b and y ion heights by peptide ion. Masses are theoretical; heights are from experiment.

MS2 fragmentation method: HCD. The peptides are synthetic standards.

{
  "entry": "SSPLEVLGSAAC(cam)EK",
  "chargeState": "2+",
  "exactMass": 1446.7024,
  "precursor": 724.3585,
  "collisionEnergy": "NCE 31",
  "moz": [147.1128,175.0713,272.1241,276.1554,385.2082,436.1860,507.2232,514.2507,578.2603,613.3192,637.3265,665.2923,722.3138,726.4033,783.4247,835.3978,934.4662,1063.5088,1176.5929,1273.6456],
  "height": [59,38,52,34,72,130,127,127,122,104,447,165,999,27,9,716,424,418,93,68],
  "assignment": ["y(1)","b(2)","b(3)","y(2)","b(4)","y(3)","y(4)","b(5)","y(5)","b(6)","y(12)²⁺","y(6)","y(7)","b(7)","b(8)","y(8)","y(9)","y(10)","y(11)","y(12)"]
}

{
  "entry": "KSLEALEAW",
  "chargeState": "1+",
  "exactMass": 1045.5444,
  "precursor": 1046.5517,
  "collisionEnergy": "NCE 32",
  "moz": [205.0972,216.1343,276.1343,329.2183,458.2609,529.2980,642.3821,771.4247,842.4618],
  "height": [85,101,116,132,402,710,905,956,999],
  "assignment": ["y(1)","b(2)","y(2)","b(3)","b(4)","b(5)","b(6)","b(7)","b(8)"]
}

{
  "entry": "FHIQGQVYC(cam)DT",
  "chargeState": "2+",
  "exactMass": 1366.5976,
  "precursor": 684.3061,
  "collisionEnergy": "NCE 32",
  "moz": [120.0655,235.0925,285.1346,292.1530,356.1823,395.1231,398.2187,405.7165,487.2481,526.2772,558.1865,583.2987,657.2549,711.3573,810.4257,973.4890,1133.5197,1248.5466],
  "height": [170,249,475,11,65,414,443,51,13,262,92,126,10,759,999,366,75,34],
  "assignment": ["y(1)","y(2)","b(2)","b(5)²⁺","b(6)²⁺","y(3)","b(3)","b(7)²⁺","b(8)²⁺","b(4)","y(4)","b(5)","y(5)","b(6)","b(7)","b(8)","b(9)","b(10)"]
}

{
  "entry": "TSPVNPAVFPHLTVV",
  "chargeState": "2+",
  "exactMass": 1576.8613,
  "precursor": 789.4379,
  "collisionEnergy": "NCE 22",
  "moz": [189.0870,217.1547,286.1397,318.2024,385.2082,431.2864,499.2511,540.3160,568.3453,574.2984,596.3038,597.3375,630.8404,665.3981,667.3409,681.3643,695.3981,730.8984,738.9141,766.4094,812.4665,911.5349,913.4778,982.5720,1079.6248,1193.6677,1260.6736,1292.7361,1361.7212,1389.7889],
  "height": [24,16,14,9,80,5,195,14,15,3,17,40,8,106,20,44,999,96,32,146,239,30,32,24,365,109,7,9,6,22],
  "assignment": ["b(2)","y(2)","b(3)","y(3)","b(4)","y(4)","b(5)","y(10)²⁺","y(5)","b(11)²⁺","b(6)","y(11)²⁺","b(12)²⁺","y(6)","b(7)","b(13)²⁺","y(13)²⁺","b(14)²⁺","y(14)²⁺","b(8)","y(7)","y(8)","b(9)","y(9)","y(10)","y(11)","b(12)","y(12)","b(13)","y(13)"]
}

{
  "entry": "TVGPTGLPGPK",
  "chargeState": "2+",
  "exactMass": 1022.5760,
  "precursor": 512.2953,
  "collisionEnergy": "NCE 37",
  "moz": [147.1128,201.1234,244.1656,258.1448,301.1870,383.7265,398.2398,568.3453,669.3930,823.4672],
  "height": [389,378,104,121,103,163,999,230,228,687],
  "assignment": ["y(1)","b(2)","y(2)","b(3)","y(3)","y(8)²⁺","y(4)","y(6)","y(7)","y(9)"]
}

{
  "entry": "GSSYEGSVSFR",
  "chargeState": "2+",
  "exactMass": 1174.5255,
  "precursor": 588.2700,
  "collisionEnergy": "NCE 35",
  "moz": [145.0608,175.1190,232.0928,322.1874,395.1561,409.2194,472.7273,508.2878,595.3198,652.3413,781.3839,944.4472,1031.4792],
  "height": [78,290,25,63,14,266,22,114,166,999,657,180,85],
  "assignment": ["b(2)","y(1)","b(3)","y(2)","b(4)","y(3)","y(8)²⁺","y(4)","y(5)","y(6)","y(7)","y(8)","y(9)"]
}

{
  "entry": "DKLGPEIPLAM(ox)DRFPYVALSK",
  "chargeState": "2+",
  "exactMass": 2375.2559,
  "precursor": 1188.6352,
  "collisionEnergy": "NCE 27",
  "moz": [147.1128,234.1448,244.1292,347.2289,357.2133,418.2660,517.3344,640.3301,753.4141,777.4505,963.5510,980.0059,1010.5322,1015.5244,1072.0664,1080.6200,1115.5825,1296.6504,1623.8563],
  "height": [65,87,99,133,129,314,76,183,999,160,119,136,77,147,125,294,128,130,420],
  "assignment": ["y(1)","y(2)","b(2)","y(3)","b(3)","y(4)","y(5)","b(6)","b(7)","y(7)","b(9)","b(17)²⁺","y(18)²⁺","b(18)²⁺","b(19)²⁺","y(9)","b(20)²⁺","b(12)","y(14)"]
}

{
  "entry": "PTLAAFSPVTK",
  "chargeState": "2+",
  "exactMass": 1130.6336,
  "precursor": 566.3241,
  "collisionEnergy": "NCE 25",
  "moz": [147.1128,199.1077,248.1605,312.1918,347.2289,383.2289,410.7318,444.2816,454.2660,467.2738,517.7977,531.3137,601.3344,678.3821,688.3665,749.4192,820.4564,884.4876,933.5404,985.5353,1034.5880],
  "height": [89,773,142,415,10,542,8,240,300,80,38,353,148,693,72,951,999,58,956,38,354],
  "assignment": ["y(1)","b(2)","y(2)","b(3)","y(3)","b(4)","y(8)²⁺","y(4)","b(5)","y(9)²⁺","y(10)²⁺","y(5)","b(6)","y(6)","b(7)","y(7)","y(8)","b(9)","y(9)","b(10)","y(10)"]
}